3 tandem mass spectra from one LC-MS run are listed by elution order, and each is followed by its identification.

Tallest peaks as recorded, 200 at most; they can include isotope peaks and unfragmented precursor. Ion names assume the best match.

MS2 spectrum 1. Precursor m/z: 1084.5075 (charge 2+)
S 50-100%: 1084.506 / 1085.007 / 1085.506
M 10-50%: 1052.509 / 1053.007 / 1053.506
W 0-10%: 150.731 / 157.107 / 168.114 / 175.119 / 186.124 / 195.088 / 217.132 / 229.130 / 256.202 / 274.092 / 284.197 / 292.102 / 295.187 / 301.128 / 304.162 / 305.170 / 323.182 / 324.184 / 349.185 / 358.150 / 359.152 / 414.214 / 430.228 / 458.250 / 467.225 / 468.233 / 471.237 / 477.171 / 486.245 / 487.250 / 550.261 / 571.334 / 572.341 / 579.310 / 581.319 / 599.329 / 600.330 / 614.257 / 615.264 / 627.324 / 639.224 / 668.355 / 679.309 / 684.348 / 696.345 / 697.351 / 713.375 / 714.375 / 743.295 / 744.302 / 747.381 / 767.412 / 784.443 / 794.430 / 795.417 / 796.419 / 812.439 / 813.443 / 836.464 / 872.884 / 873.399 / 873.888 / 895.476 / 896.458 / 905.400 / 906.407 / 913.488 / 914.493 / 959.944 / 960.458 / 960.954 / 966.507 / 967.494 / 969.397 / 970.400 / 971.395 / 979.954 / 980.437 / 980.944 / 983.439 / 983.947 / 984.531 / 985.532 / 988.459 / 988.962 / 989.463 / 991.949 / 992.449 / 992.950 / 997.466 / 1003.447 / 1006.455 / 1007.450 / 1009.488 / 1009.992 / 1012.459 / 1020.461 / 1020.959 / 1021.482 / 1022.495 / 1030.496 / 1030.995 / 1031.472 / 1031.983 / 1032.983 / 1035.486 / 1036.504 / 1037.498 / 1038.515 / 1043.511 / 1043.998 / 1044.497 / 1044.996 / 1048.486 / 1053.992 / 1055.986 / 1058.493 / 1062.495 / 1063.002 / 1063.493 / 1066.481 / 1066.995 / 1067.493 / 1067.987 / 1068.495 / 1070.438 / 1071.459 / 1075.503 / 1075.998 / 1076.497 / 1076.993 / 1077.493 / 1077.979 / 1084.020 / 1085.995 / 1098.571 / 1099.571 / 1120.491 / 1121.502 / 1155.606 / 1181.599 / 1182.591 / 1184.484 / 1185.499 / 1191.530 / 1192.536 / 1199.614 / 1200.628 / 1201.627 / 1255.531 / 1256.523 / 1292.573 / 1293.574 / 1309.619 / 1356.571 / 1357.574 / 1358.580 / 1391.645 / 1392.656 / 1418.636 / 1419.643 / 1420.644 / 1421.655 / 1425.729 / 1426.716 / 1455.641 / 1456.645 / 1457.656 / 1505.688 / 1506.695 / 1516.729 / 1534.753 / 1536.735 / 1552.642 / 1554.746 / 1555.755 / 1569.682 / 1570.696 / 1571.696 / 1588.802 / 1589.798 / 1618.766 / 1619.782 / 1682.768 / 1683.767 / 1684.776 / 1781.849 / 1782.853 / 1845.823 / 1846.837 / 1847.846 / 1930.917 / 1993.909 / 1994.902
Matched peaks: 175.119 (y1 +R), 304.162 (y2 +E), 467.225 (y3 +Y), 614.257 (y4 +M[Oxidation]), 743.295 (y5 +E), 969.397 (y7 +PE), 1070.438 (y8 +T), 1184.484 (y9 +N), 1255.531 (y10 +A), 1356.571 (y11 +T), 1455.641 (y12 +V), 1569.682 (y13 +N), 1682.768 (y14 +L), 1845.823 (y15 +Y), 991.949 (y16 2+ +H), 1020.461 (y17 2+ +G), 186.124 (b2 +KG), 323.182 (b3 +H), 486.245 (b4 +Y), 599.329 (b5 +L), 713.375 (b6 +N), 812.439 (b7 +V), 913.488 (b8 +T), 984.531 (b9 +A), 1098.571 (b10 +N), 1199.614 (b11 +T), 1425.729 (b13 +PE), 1554.746 (b14 +E), 1993.909 (b17 +M[Oxidation]YE), 157.107 (y1-H2O), 550.261 (y4-CH4SO), 679.309 (y5-CH4SO), 905.400 (y7-CH4SO), 1120.491 (y9-CH4SO), 1191.530 (y10-CH4SO), 1292.573 (y11-CH4SO), 1391.645 (y12-CH4SO), 1505.688 (y13-CH4SO), 1552.642 (y13-NH3), 1618.766 (y14-CH4SO), 959.944 (y16-CH4SO 2+), 983.439 (y16-NH3 2+), 168.114 (b2-H2O), 305.170 (b3-H2O), 581.319 (b5-H2O), 696.345 (b6-NH3), 794.430 (b7-H2O), 795.417 (b7-NH3), 895.476 (b8-H2O), 896.458 (b8-NH3), 966.507 (b9-H2O), 967.494 (b9-NH3), 1181.599 (b11-H2O), 1536.735 (b14-H2O), 988.459 (b17-H2O 2+), 295.187 (a3), 458.250 (a4), 571.334 (a5), 784.443 (a7), 1052.509 (precursor-CH4SO 2+), 1075.503 (precursor-H2O 2+), 1075.998 (precursor-NH3 2+), 1084.506 (precursor 2+), 195.088 (internal-GH), 301.128 (internal-HY), 358.150 (internal-GHY), 414.214 (internal-HYL), 471.237 (internal-GHYL), 324.184 (b3 13C), 359.152 (internal-GHY 13C), 487.250 (b4 13C), 572.341 (a5 13C), 600.330 (b5 13C), 615.264 (y4 13C), 697.351 (b6-NH3 13C), 714.375 (b6 13C), 744.302 (y5 13C), 796.419 (b7-NH3 13C), 813.443 (b7 13C), 906.407 (y7-CH4SO 13C), 914.493 (b8 13C), 970.400 (y7 13C), 971.395 (y7 13C2), 983.947 (y16-NH3 2+ 13C), 985.532 (b9 13C), 988.962 (b17-H2O 2+ 13C), 989.463 (b17-H2O 2+ 13C2), 992.449 (y16 2+ 13C), 992.950 (y16 2+ 13C2), 1020.959 (y17 2+ 13C), 1053.007 (precursor-CH4SO 2+ 13C), 1053.506 (precursor-CH4SO 2+ 13C2), 1076.497 (precursor-NH3 2+ 13C), 1076.993 (precursor-NH3 2+ 13C2), 1077.493 (precursor-NH3 2+ 13C3), 1085.007 (precursor 2+ 13C), 1085.506 (precursor 2+ 13C2), 1099.571 (b10 13C), 1121.502 (y9-CH4SO 13C), 1192.536 (y10-CH4SO 13C), 1200.628 (b11 13C), 1201.627 (b11 13C2), 1293.574 (y11-CH4SO 13C), 1357.574 (y11 13C), 1358.580 (y11 13C2), 1392.656 (y12-CH4SO 13C), 1456.645 (y12 13C), 1457.656 (y12 13C2), 1506.695 (y13-CH4SO 13C), 1555.755 (b14 13C), 1570.696 (y13 13C), 1571.696 (y13 13C2), 1619.782 (y14-CH4SO 13C), 1683.767 (y14 13C), 1684.776 (y14 13C2), 1846.837 (y15 13C), 1847.846 (y15 13C2), 1994.902 (b17 13C)
Ranking:
1) KGHYLNVTANTPEEM[Oxidation]YER: 0.99

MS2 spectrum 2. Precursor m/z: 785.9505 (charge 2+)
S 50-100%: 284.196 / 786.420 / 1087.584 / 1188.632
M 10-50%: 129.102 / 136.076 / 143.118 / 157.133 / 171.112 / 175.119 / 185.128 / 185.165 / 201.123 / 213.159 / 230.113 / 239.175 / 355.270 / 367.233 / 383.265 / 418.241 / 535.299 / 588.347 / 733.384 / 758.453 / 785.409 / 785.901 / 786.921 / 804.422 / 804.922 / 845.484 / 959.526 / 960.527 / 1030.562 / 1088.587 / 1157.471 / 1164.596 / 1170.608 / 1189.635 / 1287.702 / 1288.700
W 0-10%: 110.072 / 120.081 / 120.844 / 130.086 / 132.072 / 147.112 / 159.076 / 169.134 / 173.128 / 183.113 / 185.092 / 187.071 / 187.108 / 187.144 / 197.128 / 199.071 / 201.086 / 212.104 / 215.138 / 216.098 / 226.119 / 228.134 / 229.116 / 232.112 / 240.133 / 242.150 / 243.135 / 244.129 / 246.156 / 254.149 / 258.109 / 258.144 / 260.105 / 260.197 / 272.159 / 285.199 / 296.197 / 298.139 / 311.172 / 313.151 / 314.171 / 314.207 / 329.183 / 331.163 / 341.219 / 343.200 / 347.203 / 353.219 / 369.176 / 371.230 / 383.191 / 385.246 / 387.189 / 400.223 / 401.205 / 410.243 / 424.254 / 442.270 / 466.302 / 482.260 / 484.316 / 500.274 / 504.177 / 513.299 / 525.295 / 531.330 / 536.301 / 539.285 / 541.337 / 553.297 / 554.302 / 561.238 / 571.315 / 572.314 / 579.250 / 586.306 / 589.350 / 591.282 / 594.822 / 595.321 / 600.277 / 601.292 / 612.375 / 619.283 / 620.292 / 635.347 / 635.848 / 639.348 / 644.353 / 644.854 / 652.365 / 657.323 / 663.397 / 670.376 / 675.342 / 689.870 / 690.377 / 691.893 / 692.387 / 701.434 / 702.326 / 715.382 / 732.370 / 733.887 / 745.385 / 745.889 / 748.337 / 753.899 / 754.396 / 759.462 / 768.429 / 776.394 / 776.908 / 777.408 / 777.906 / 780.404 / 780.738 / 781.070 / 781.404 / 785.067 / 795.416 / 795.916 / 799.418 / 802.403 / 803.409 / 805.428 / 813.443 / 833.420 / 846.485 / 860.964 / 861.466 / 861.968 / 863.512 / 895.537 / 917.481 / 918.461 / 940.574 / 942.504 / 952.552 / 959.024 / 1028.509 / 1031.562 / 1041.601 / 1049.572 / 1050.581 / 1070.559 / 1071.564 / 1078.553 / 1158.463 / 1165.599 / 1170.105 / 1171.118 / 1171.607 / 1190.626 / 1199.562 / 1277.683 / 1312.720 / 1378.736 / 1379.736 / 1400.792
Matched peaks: 175.119 (y1 +R), 246.156 (y2 +A), 347.203 (y3 +T), 418.241 (y4 +A), 531.330 (y5 +L), 588.347 (y6 +G), 701.434 (y7 +L), 758.453 (y8 +G), 845.484 (y9 +S), 959.526 (y10 +N), 1030.562 (y11 +A), 1087.584 (y12 +G), 1188.632 (y13 +T), 594.822 (y13 2+), 1287.702 (y14 +V), 644.353 (y14 2+), 1400.792 (y15 +L), 171.112 (b2 +VA), 284.196 (b3 +L), 383.265 (b4 +V), 484.316 (b5 +T), 541.337 (b6 +G), 612.375 (b7 +A), 813.443 (b9 +NS), 571.315 (y6-NH3), 942.504 (y10-NH3), 1070.559 (y12-NH3), 586.306 (y13-NH3 2+), 635.347 (y14-H2O 2+), 691.893 (y15-H2O 2+), 466.302 (b5-H2O), 143.118 (a2), 355.270 (a4), 157.133 (internal-AL-CO), 159.076 (internal-TG), 173.128 (internal-VT-CO), 183.113 (internal-VT-H2O), 185.128 (internal-AL), 185.165 (internal-LV-CO), 201.123 (internal-VT), 212.104 (internal-TGA-H2O), 213.159 (internal-LV), 226.119 (internal-ATA-H2O), 228.134 (internal-GLG), 230.113 (internal-TGA), 240.133 (internal-VTG-H2O), 242.150 (internal-GLA), 244.129 (internal-ATA), 258.144 (internal-VTG), 296.197 (internal-LVT-H2O), 314.207 (internal-LVT), 329.183 (internal-VTGA), 341.219 (internal-GLGL), 343.200 (internal-GLAT), 371.230 (internal-LVTG), 385.246 (internal-ALVT), 285.199 (b3 13C), 572.314 (y6-NH3 13C), 589.350 (y6 13C), 595.321 (y13 2+ 13C), 635.848 (y14-H2O 2+ 13C), 644.854 (y14 2+ 13C), 759.462 (y8 13C), 846.485 (y9 13C), 960.527 (y10 13C), 1031.562 (y11 13C), 1071.564 (y12-NH3 13C), 1088.587 (y12 13C), 1189.635 (y13 13C), 1288.700 (y14 13C)
Ranking:
1) VALVTGANSGLGLATAR: 0.99

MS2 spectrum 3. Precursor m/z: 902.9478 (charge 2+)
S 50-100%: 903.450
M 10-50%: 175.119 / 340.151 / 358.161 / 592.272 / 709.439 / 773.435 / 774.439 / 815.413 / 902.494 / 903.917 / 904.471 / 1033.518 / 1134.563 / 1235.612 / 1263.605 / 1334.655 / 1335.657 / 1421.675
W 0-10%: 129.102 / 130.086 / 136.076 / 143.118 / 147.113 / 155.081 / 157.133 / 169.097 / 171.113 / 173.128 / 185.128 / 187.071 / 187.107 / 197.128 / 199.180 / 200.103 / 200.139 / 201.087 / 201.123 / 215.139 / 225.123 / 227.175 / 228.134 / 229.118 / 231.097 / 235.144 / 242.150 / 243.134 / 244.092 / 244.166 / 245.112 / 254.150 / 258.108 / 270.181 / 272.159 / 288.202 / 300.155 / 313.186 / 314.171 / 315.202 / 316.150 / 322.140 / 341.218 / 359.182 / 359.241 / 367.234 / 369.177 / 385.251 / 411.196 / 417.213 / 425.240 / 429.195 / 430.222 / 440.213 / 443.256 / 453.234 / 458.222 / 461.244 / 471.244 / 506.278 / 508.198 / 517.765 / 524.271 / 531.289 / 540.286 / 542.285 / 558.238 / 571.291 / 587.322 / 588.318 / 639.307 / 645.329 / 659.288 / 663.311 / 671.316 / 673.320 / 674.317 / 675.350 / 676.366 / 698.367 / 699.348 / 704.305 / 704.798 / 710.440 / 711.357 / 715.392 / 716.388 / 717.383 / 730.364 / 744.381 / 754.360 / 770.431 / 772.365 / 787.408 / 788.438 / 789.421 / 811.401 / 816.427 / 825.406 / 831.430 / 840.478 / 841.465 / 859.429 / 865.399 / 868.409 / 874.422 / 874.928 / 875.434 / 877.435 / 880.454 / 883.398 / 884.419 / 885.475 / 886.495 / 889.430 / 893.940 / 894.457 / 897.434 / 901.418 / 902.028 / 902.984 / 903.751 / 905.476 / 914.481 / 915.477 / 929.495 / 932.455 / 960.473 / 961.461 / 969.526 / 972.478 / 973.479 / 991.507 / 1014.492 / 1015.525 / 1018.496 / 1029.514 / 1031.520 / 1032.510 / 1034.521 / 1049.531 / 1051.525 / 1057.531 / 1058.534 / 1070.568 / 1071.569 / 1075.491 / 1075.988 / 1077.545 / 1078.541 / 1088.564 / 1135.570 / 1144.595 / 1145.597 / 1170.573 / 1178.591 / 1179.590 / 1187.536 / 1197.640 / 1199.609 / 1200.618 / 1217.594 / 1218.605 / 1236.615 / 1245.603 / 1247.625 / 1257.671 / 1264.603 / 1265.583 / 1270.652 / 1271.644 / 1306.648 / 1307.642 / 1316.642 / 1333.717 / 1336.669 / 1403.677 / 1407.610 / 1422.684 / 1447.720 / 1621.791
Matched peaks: 175.119 (y1 +R), 288.202 (y2 +L), 359.241 (y3 +A), 506.278 (y4 +M[Oxidation]), 773.435 (y7 +PGL), 1033.518 (y9 +EM), 1134.563 (y10 +T), 1263.605 (y11 +E), 1334.655 (y12 +A), 1447.720 (y13 +I), 243.134 (b2 +EL), 358.161 (b3 +D), 471.244 (b4 +I), 542.285 (b5 +A), 772.365 (b7 +ET), 709.439 (y7-CH4SO), 840.478 (y8-CH4SO), 1070.568 (y10-CH4SO), 1199.609 (y11-CH4SO), 1245.603 (y11-H2O), 1270.652 (y12-CH4SO), 1316.642 (y12-H2O), 225.123 (b2-H2O), 340.151 (b3-H2O), 453.234 (b4-H2O), 524.271 (b5-H2O), 754.360 (b7-H2O), 883.398 (b8-H2O), 215.139 (a2), 744.381 (a7), 893.940 (precursor-H2O 2+), 300.155 (internal-DIA), 314.171 (internal-IAE), 429.195 (internal-DIAE), 710.440 (y7-CH4SO 13C), 774.439 (y7 13C), 1034.521 (y9 13C), 1071.569 (y10-CH4SO 13C), 1135.570 (y10 13C), 1200.618 (y11-CH4SO 13C), 1264.603 (y11 13C), 1335.657 (y12 13C), 1336.669 (y12 13C2)
Ranking:
1) ELDIAETEMPGLM[Oxidation]ALR: 0.99

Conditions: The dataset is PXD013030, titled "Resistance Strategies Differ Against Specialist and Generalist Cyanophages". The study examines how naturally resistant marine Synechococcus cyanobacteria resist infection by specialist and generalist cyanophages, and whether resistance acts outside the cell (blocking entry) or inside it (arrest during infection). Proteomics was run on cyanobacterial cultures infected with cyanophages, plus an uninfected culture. The sample: organism: Synechococcus; treatment: cyanophage infection. The sample was digested using trypsin. Instrument used: Q Exactive. Fragmentation used: HCD.